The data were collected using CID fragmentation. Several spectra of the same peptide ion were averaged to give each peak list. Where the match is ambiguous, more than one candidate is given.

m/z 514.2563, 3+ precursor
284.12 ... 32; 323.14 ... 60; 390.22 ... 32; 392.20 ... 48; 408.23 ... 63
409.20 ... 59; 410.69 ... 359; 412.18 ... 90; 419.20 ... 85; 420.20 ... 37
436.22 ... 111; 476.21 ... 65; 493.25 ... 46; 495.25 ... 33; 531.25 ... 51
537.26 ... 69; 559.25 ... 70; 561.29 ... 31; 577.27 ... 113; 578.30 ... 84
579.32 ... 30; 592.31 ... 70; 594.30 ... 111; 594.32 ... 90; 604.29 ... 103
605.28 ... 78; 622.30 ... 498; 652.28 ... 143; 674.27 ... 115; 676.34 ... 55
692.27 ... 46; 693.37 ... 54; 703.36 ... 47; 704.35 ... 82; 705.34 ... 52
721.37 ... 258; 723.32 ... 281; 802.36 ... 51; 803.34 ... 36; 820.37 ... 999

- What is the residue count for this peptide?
  13 residues in total.

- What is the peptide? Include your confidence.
  QHGLWVPADQFDK
Estimated confidence: confident, 99%
Could also be: none close

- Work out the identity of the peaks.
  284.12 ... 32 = int(PAD); 323.14 ... 60 = b3; 390.22 ... 32 = n/a; 392.20 ... 48 = n/a; 408.23 ... 63 = a4
409.20 ... 59 = y3; 410.69 ... 359 = y7^2; 412.18 ... 90 = int(PADQ); 419.20 ... 85 = b4-NH3; 420.20 ... 37 = b4-NH3 13C
436.22 ... 111 = b4; 476.21 ... 65 = n/a; 493.25 ... 46 = n/a; 495.25 ... 33 = n/a; 531.25 ... 51 = n/a
537.26 ... 69 = y4; 559.25 ... 70 = int(PADQF); 561.29 ... 31 = n/a; 577.27 ... 113 = n/a; 578.30 ... 84 = n/a
579.32 ... 30 = n/a; 592.31 ... 70 = n/a; 594.30 ... 111 = a5; 594.32 ... 90 = n/a; 604.29 ... 103 = b5-H2O
605.28 ... 78 = b5-NH3; 622.30 ... 498 = b5; 652.28 ... 143 = y5; 674.27 ... 115 = int(PADQFD); 676.34 ... 55 = n/a
692.27 ... 46 = n/a; 693.37 ... 54 = a6; 703.36 ... 47 = b6-H2O; 704.35 ... 82 = b6-NH3; 705.34 ... 52 = b6-NH3 13C
721.37 ... 258 = b6; 723.32 ... 281 = y6; 802.36 ... 51 = y7-H2O; 803.34 ... 36 = y7-NH3; 820.37 ... 999 = y7

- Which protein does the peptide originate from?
  Alpha-copaene synthase (TPS8, Q29VN3), residues 98 to 110.

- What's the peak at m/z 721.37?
  m/z: 721.37 | Ion: b6 | Description: the first 6 residues (QHGLWV), charge 1+